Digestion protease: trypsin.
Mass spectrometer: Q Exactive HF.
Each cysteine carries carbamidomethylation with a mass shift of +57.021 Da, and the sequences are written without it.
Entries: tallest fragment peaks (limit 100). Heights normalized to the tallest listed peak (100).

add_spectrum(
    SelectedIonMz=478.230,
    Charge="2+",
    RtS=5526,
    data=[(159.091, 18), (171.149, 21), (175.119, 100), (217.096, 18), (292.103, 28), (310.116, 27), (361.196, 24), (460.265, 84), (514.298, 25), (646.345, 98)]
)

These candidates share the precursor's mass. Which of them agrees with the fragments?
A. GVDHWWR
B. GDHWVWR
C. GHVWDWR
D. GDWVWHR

The peptide is GDHWVWR (B). b and y ions that find a matching peak: 2 for A, 5 for B, 2 for C and 1 for D.

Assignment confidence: confident, 99%
Matched peaks:
* 175.119 = y1
* 646.345 = y4
* 460.265 = y3
* 292.103 = b3-H2O
* 310.116 = b3
* 361.196 = y2
* 159.091 = immonium W